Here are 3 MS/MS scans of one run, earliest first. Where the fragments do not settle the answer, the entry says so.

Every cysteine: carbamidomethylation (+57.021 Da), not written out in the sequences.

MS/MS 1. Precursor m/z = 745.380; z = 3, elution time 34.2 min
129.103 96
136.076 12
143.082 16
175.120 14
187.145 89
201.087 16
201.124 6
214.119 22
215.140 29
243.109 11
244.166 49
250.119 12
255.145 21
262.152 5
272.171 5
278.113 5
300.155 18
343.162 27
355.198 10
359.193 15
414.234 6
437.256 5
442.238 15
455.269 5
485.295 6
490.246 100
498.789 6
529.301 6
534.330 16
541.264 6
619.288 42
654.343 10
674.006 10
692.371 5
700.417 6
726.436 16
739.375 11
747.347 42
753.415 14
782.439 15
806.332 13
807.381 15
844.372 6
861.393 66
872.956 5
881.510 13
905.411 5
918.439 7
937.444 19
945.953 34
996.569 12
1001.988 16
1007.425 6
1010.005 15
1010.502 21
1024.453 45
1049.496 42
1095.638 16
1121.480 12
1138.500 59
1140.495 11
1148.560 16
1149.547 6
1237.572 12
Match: SQRVVKADIVNYNQEPMSR (0.90)
PTMs: none; Protein's organism: Homo sapiens
Annotated peaks:
490.246	y4
861.393	y7
1138.500	y9
1024.453	y8
747.347	y6
619.288	y5
300.155	internal-ADI
175.120	y1
136.076	Imm-Y
1121.480	y9-NH3
1237.572	y10
739.375	parent-H2O^3+
414.234	internal-VKAD
844.372	y7-NH3
1007.425	y8-NH3
262.152	y2
872.956	b15^2+

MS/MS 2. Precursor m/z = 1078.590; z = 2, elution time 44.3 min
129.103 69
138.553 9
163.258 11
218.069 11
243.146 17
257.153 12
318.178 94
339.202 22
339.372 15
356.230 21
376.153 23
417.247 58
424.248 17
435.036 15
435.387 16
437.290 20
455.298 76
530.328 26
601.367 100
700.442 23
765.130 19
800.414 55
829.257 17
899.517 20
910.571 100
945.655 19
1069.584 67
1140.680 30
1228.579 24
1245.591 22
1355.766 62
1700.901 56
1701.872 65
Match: VKKVSEESETQ(+0.98)PLVALVGNK (0.65) or VKKVSEESETQPLVALVGNK with an M+1 precursor (0.20)
Either deamidation, or the instrument picked a heavier isotope.
Protein's organism: Homo sapiens
Annotated peaks under the best match:
910.571	y9
601.367	y6
318.178	y3
129.103	y1-H2O
1069.584	parent-H2O^2+
1701.872	y16
417.247	y4
1140.680	y11
530.328	y5
700.442	y7
243.146	y2-H2O

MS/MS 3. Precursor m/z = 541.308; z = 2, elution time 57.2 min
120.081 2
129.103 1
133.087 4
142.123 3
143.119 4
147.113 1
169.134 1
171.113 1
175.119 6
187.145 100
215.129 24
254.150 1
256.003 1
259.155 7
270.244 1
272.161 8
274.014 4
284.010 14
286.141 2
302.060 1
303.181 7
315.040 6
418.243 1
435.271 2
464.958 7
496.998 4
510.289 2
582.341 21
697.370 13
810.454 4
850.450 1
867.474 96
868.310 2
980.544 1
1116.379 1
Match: TIGLDFFLR (0.99)
PTMs: none; Protein's organism: Homo sapiens
Annotated peaks:
187.145	a2
867.474	y7
582.341	y4
697.370	y5
272.161	b3
175.119	y1
810.454	y6
143.119	internal-IG-CO
120.081	Imm-F
286.141	internal-GLD
435.271	y3
850.450	y7-NH3
171.113	internal-IG
254.150	b3-H2O
418.243	y3-NH3

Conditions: Sample: Homo sapiens. The spectra were recorded with HCD fragmentation.